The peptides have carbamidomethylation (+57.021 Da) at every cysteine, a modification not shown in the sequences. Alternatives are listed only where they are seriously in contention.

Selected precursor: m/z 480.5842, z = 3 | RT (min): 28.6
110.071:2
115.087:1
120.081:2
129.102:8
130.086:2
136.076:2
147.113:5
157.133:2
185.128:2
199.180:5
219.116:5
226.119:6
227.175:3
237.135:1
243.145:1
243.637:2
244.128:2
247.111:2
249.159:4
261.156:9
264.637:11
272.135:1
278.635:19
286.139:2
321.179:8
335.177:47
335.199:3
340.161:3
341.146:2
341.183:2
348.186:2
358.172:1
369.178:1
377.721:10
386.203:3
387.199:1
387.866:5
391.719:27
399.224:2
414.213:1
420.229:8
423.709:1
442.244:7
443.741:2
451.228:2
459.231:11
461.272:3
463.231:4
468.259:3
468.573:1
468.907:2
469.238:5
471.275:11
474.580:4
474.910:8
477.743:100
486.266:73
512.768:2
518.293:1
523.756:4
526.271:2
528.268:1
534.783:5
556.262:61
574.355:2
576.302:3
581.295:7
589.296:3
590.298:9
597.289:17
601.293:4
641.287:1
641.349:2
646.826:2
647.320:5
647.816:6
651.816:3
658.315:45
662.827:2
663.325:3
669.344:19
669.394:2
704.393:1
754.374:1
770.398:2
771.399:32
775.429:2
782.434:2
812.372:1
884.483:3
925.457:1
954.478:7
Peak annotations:
* 147.113 = y1
* 261.156 = y2
* 486.266 = y4
* 243.637 = y4^2+
* 601.293 = y5
* 658.315 = y6
* 771.399 = y7
* 386.203 = y7^2+
* 884.483 = y8
* 341.183 = y9^3+
* 442.244 = y11^3+
* 272.135 = b2
* 556.262 = b4
* 278.635 = b4^2+
* 669.344 = b5
* 335.177 = b5^2+
* 782.434 = b6
* 391.719 = b6^2+
* 420.229 = b7^2+
* 954.478 = b8
* 477.743 = b8^2+
* 526.271 = b9^2+
* 590.298 = b10^2+
* 647.320 = b11^2+
* 129.102 = y1-18
* 130.086 = y1-17
* 243.145 = y2-18
* 244.128 = y2-17
* 468.259 = y4-18
* 469.238 = y4-17
* 641.287 = y6-17
* 754.374 = y7-17
* 581.295 = b10-18^2+
* 528.268 = a4
* 641.349 = a5
* 474.580 = precursor-18^3+
* 474.910 = precursor-17^3+
* 199.180 = internal LL-28
* 226.119 = internal PQ
* 227.175 = internal LL
* 286.139 = internal LGD
* 340.161 = internal PQN
* 341.146 = internal DPQ
* 399.224 = internal LLGD
* 110.071 = imm(H)
* 120.081 = imm(F)
* 647.816 = b11^2+ M+1
Top candidate: DRFHLLGDPQNK 99%
Chemical formula: C63H98N20O19
Precursor neutral mass: 1438.731 Da
Order not fixed by the main ion series: none

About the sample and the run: Sample details: run type: standard. The data were collected using HCD fragmentation. Source: synthetic peptides.